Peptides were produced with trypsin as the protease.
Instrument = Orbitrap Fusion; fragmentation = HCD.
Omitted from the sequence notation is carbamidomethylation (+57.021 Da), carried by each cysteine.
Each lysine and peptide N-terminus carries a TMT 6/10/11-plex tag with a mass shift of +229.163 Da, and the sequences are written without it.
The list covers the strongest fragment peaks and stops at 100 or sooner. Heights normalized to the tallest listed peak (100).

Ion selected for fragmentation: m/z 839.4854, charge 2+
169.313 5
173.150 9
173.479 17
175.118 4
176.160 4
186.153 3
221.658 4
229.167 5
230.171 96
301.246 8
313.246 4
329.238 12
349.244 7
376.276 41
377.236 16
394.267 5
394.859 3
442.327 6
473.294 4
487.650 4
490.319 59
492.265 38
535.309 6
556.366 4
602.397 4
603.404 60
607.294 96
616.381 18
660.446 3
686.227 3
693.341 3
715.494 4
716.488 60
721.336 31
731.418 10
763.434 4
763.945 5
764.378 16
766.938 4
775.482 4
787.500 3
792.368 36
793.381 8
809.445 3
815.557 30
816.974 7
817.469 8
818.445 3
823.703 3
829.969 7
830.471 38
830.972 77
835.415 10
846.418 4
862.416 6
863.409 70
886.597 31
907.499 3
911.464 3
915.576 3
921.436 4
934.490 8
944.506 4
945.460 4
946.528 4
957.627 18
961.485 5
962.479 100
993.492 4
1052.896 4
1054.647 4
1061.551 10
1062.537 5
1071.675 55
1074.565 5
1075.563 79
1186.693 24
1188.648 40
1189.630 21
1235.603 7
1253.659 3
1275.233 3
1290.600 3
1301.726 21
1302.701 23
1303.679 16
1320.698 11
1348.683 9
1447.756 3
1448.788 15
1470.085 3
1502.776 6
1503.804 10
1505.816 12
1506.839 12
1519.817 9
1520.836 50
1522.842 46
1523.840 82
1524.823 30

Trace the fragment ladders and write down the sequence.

A precursor at m/z 839.4854 with charge 2+ means a neutral mass of 1676.956 Da.

Reading the y ions from the C-terminus, with water plus a proton (19.018) as the start:
y1 376.276: +357.258 = K(+229.16)
y2 490.319: +114.043 = N
y3 603.404: +113.085 = L/I
y4 716.488: +113.084 = L/I
y5 815.557: +99.069 = V
y6 886.597: +71.040 = A
y7 957.627: +71.030 = A
y8 1071.675: +114.048 = N
y9 1186.693: +115.018 = D
y10 1301.726: +115.033 = D
From the last y ion up to MH+: 376.24 = F with the terminal +229.16

b series, read from the N-terminus, beginning at a proton (1.007):
b1 377.236: +376.229 = F with the terminal +229.16
b2 492.265: +115.029 = D
b3 607.294: +115.029 = D
b4 721.336: +114.042 = N
b5 792.368: +71.032 = A
b6 863.409: +71.041 = A
b7 962.479: +99.070 = V
b8 1075.563: +113.084 = L/I
b9 1188.648: +113.085 = L/I
b10 1302.701: +114.053 = N
Beyond the last b ion, up to the whole peptide (MH+, less water): 357.25 = K(+229.16)

Peptide matched to the spectrum: FDDNAAVIINK, computed mass 1676.950 Da. Telling L from I takes more than these masses.

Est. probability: 0.99
Peak annotations: intact tag at 230.171; a1 at 349.244; y1 at 376.276; b1 at 377.236; y2-NH3 at 473.294; y2 at 490.319; b2 at 492.265; y3 at 603.404; b3 at 607.294; a4 at 693.341; y4 at 716.488; b4 at 721.336; a5 at 764.378; b5 at 792.368; y5 at 815.557; p-H2O++ at 830.471; p-NH3++ at 830.972; a6 at 835.415; b6 at 863.409; y6 at 886.597; a7 at 934.490; b7-NH3 at 945.460; y7 at 957.627; b7 at 962.479; y8-NH3 at 1054.647; y8 at 1071.675; b8 at 1075.563; y9 at 1186.693; b9 at 1188.648; y10 at 1301.726; b10 at 1302.701